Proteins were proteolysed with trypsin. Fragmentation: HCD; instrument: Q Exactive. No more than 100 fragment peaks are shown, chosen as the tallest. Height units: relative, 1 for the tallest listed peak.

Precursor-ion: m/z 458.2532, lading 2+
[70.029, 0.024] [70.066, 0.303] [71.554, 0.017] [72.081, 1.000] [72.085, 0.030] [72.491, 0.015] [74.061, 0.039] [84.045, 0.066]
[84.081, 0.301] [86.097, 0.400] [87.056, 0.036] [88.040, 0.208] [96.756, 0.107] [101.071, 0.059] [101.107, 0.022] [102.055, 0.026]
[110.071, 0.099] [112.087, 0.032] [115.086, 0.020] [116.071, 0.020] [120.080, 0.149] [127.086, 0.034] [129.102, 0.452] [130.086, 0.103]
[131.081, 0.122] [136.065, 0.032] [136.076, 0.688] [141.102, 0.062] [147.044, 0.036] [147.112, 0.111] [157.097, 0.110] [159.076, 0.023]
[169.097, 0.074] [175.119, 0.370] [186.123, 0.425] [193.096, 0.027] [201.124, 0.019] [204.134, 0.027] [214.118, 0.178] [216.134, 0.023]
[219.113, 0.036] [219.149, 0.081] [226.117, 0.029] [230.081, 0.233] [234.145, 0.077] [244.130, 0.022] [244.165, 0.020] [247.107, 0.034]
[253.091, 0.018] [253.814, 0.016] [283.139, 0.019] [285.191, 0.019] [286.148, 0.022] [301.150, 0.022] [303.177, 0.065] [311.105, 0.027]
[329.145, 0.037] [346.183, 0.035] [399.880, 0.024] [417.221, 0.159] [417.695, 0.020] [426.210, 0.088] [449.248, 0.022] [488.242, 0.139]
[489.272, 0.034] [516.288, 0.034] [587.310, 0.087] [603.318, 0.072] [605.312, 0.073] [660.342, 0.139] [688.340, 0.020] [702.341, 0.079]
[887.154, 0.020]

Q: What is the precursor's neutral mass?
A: M = (m/z − 1.00728) × 2 = 914.492 Da.

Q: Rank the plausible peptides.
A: VGVGSVAGGGR
Conf.: almost certain

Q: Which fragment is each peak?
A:
- immonium V, 72.081
- immonium R-17, 112.087
- a2, 129.102
- b2, 157.097
- y1, 175.119
- internal GVG, 214.118
- internal VGS-18, 226.117
- internal VGS, 244.130
- internal GVGS, 301.150
- y4, 346.183
- y5, 417.221
- precursor-18^2, 449.248
- y6, 516.288
- y7, 603.318
- y8, 660.342

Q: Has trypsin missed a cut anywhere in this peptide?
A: No missed sites.